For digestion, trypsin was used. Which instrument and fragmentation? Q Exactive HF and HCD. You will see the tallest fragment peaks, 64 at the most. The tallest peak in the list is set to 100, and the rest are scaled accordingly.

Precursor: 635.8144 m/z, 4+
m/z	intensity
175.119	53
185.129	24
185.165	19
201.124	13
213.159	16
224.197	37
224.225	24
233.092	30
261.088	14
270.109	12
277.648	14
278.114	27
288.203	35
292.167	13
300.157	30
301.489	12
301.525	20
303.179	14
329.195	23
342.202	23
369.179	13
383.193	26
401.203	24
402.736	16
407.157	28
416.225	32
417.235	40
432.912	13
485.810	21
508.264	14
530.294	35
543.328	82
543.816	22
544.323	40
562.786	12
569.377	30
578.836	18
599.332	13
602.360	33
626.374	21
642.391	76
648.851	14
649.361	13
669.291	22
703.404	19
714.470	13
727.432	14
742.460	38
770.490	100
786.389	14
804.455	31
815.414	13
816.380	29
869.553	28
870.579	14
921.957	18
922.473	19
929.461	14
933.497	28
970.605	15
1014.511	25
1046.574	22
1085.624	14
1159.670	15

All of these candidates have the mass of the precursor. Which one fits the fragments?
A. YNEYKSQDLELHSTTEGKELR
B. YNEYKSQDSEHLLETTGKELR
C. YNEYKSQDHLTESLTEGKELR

B, i.e. YNEYKSQDSEHLLETTGKELR. Matches (b and y ions) = 7 for A, 13 for B and 6 for C.

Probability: 99%
Peak assignments:
mz,ion
175.119,y1
288.203,y2
602.360,y5
804.455,y7
933.497,y8
407.157,b3
278.114,b2
1046.574,y9
703.404,y6
921.957,y16++
402.736,y7++
1159.670,y10
261.088,b2-NH3
432.912,y11+++